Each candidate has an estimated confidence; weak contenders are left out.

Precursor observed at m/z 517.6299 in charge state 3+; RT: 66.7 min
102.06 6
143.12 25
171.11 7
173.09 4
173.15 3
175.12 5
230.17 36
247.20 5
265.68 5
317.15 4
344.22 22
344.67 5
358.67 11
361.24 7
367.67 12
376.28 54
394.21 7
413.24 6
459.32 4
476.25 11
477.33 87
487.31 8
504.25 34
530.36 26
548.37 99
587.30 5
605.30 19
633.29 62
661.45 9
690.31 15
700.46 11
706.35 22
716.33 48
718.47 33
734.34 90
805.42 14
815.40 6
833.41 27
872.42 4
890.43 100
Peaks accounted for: y1 +K[TMT6plex] 376.28 | y2 +T 477.33 | y3 +A 548.37 | y4 +I 661.45 | y5 +G 718.47 | b1 +[TMT6plex]-N 344.22 | b2 +C[Carbamidomethyl] 504.25 | b3 +E 633.29 | b4 +T 734.34 | b5 +V 833.41 | b6 +G 890.43 | y2-H2O 459.32 | y3-H2O 530.36 | y3-H2O++ 265.68 | y5-H2O 700.46 | b4-H2O 716.33 | b5-H2O 815.40 | b6-H2O 872.42 | a2 476.25 | a3 605.30 | a4 706.35 | a5 805.42 | GI-CO internal 143.12 | GI internal 171.11 | AT internal 173.09 | Imm-E 102.06 | tag ion 230.17
Leading candidate: [TMT6plex]-NC[Carbamidomethyl]ETVGIATK[TMT6plex] 0.99
PTMs: a TMT 6/10/11-plex tag on the N-terminus, carbamidomethylation on C2 and a TMT 6/10/11-plex tag on K10
Chemical formula: C60[13C]8H117N15[15N]2O21S
Monoisotopic mass: 1549.8540 Da
Error: +8.9 ppm
Share of listed intensity explained: 90%
Cleavages seen: 9 of 9
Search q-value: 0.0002
Protein match: Bifunctional protein FolD (folD, B8FUX8)
Position in protein: 55-64
Protein's organism: Desulfitobacterium hafniense
Neutral mass: 1549.868 Da
Order not fixed by the main ion series: none

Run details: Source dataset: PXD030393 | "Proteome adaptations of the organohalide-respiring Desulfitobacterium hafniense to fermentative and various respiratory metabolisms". The biological source of the sample is Desulfitobacterium hafniense DCB-2. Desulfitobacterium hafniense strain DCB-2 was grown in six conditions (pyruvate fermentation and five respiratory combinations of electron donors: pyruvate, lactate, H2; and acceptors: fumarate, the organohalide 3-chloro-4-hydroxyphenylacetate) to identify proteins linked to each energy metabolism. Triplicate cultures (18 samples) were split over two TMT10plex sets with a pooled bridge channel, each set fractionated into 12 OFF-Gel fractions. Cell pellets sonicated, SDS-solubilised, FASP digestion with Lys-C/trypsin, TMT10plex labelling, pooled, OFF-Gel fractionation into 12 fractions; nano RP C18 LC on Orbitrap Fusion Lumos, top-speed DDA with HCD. The sample: strain: DCB-2; material: cells; extract: OFF-Gel peptide fraction; fraction: 07. Protein digestion was performed with trypsin. How were the spectra acquired? On Orbitrap Fusion Lumos, using HCD.